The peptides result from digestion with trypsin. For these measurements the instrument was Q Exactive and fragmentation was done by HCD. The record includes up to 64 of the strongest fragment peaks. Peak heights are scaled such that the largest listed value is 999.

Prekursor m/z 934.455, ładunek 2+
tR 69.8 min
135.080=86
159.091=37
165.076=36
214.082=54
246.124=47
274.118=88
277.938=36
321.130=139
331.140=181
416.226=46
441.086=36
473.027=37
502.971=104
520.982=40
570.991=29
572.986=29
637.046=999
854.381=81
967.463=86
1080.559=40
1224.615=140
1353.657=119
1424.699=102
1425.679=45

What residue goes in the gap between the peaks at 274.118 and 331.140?
A difference of 57.022 is observed; it matches glycine (G), residue mass 57.021.

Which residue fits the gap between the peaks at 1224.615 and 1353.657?
The observed gap, 129.042, agrees with the residue mass of glutamate (E), 129.043.

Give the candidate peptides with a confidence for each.
SWGLAEGSLLTNFESEK (almost certain, 99%)

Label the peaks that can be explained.
- imm(W), 159.091
- a2, 246.124
- b2, 274.118
- b3, 331.140
- y7, 854.381
- y8, 967.463
- y9, 1080.559
- y11, 1224.615
- y12, 1353.657
- y13, 1424.699

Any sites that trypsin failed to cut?
Zero.

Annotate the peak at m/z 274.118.
m/z 274.118 is assigned as b2, that is, the first 2 residues (SW), charge 1+.

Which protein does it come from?
Pre-mRNA-splicing factor PRP46 (PRP46, Q12417), residues 333 to 349.